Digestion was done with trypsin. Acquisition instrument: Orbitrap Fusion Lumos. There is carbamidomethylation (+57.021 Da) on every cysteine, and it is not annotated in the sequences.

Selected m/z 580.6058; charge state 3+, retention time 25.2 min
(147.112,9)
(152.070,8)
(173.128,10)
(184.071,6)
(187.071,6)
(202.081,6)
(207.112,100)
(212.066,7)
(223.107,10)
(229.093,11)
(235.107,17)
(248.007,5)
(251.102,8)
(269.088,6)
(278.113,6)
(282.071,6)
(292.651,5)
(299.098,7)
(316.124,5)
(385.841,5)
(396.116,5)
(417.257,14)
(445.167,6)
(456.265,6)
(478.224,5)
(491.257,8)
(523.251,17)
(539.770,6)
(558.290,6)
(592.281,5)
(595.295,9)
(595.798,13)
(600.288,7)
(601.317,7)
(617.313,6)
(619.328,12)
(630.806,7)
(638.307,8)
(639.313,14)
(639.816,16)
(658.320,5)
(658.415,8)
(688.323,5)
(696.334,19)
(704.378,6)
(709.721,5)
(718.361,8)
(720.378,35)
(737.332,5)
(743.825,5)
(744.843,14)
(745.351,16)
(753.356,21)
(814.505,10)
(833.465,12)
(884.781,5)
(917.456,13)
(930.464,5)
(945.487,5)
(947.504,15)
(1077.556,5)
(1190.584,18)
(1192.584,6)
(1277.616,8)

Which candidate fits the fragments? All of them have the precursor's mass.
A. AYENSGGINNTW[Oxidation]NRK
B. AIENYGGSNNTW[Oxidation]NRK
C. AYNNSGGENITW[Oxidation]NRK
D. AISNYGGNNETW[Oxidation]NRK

Option: C; peptide: AYNNSGGENITW[Oxidation]NRK.

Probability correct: 0.90
Ion assignments: 147.112 y1+ | 184.071 int(NS-H2O) | 187.071 int(GE) | 202.081 int(NS) | 207.112 a2+ | 229.093 int(NN) | 235.107 b2+ | 278.113 int(YN) | 316.124 int(NNS) | 417.257 y3+ | 595.798 y10++ | 601.317 y4-H2O+ | 619.328 y4+ | 630.806 y11-NH3++ | 639.313 y11++ | 639.816 y11++ isotope | 696.334 y12++ | 720.378 y5+ | 744.843 y13-NH3++ | 745.351 y13-NH3++ isotope | 753.356 y13++ | 833.465 y6+ | 947.504 y7+ | 1190.584 y10+ | 1277.616 y11+